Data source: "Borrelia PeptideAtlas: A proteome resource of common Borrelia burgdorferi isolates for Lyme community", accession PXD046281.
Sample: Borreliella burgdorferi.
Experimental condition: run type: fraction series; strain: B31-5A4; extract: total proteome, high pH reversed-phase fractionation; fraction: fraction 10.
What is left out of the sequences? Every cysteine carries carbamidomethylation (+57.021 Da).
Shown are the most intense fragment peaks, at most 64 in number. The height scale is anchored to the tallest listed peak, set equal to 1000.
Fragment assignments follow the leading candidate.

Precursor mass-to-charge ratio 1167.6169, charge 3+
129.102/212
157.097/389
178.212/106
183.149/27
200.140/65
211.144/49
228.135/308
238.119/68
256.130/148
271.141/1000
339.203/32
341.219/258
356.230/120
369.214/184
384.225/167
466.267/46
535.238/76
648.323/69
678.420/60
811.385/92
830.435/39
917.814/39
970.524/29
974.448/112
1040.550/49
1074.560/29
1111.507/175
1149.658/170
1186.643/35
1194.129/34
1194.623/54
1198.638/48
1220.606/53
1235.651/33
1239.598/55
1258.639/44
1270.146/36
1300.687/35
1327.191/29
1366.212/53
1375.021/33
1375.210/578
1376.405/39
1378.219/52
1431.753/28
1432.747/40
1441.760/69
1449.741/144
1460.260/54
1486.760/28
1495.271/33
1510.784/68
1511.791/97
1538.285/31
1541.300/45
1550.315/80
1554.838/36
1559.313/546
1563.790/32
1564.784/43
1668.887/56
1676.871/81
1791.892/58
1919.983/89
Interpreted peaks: 535.238 y5; 648.323 y6; 811.385 y7; 974.448 y8; 1111.507 y9; 1239.598 y10; 1449.741 y12; 1563.790 y13; 1676.871 y14; 1791.892 y15; 1919.983 y16; 1074.560 y18^2; 1220.606 y20^2; 1270.146 y21^2; 1375.210 y23^2; 1431.753 y24^2; 1460.260 y25^2; 1510.784 y26^2; 1559.313 y27^2; 129.102 y1-H2O; 1366.212 y23-H2O^2; 1550.315 y27-H2O^2; 183.149 int(IP-CO); 200.140 int(LN-CO); 211.144 int(IP); 228.135 int(LN); 238.119 int(PTG-H2O); 256.130 int(PTG); 369.214 int(IPTG); 466.267 int(PTGIP); 1564.784 y13 iso1
Top candidate: (+42.01)-LN(+0.98)IPTGIPLVYELDKDLNPIKHYYLGDESK (0.95)
Mods: acetylation on the N-terminus and deamidation on N2; Elemental formula: C162H250N36O50; Calculated monoisotopic mass: 3499.8127 Da; Backbone bonds with an ion: 19 of 29; Order not fixed by the main ion series: L1-I3, P8-L9, Y11-E12, L13-D14, P19-I20, G26-K30